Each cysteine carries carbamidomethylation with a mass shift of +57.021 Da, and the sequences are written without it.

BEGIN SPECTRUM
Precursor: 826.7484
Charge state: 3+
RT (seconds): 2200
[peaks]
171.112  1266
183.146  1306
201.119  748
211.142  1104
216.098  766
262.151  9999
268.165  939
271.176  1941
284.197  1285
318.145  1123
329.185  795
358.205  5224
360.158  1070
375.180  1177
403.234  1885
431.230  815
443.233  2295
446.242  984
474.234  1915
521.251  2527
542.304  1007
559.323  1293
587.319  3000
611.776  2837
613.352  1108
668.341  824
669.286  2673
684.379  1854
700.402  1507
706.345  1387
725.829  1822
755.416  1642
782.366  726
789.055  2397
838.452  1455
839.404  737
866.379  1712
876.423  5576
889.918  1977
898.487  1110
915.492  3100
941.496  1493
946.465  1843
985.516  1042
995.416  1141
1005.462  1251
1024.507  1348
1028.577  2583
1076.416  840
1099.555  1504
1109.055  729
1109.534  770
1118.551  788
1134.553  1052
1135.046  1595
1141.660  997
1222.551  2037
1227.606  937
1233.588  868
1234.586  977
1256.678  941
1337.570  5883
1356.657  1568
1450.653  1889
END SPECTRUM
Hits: {"LPGYGVITNIIN[Deamidated]GGLECGKGSDSR": "98%"}
Chemical formula: C105H172N30O37S
Calculated mass: 2477.2220 Da
Error: +0.5 ppm
Bonds covered: 15 of 23
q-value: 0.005
Protein: chitinase (GSMUA_190560.1, A0A804IH59)
Residues: 207-230
Precursor neutral mass: 2477.223 Da
Fragment matches:
- y2, 262.151
- y13, 1337.570
- b9, 915.492
- b6, 587.319
- y12^2, 611.776
- y13^2, 669.286
- b10, 1028.577
- y23^3, 789.055
- y12, 1222.551
- y17^2, 889.918
- internal PGYGV, 474.234
- y14, 1450.653
- a4, 403.234
- y18^2, 946.465
- y14^2, 725.829
- y8, 866.379
- y22^2 M+1, 1135.046
- b7, 700.402
- y7, 706.345
- y20^2, 1024.507
- a2, 183.146
- a6, 559.323
- internal GL, 171.112
- y9, 995.416
- internal PGY, 318.145
- b2, 211.142
- y22^2, 1134.553
- b11, 1141.660
- b12, 1256.678
- b3, 268.165
- b4, 431.230
- internal TN, 216.098
- y16^2, 839.404
- b22^2, 1109.055
- y15^2, 782.366

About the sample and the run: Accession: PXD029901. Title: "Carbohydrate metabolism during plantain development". Biological source: Musa AAB Group. Sample conditions: material: fruit pulp; extract: phenol extraction, ammonium acetate precipitation, tryptic digest. Proteins were subjected to digestion with trypsin. For these measurements the instrument was Q Exactive.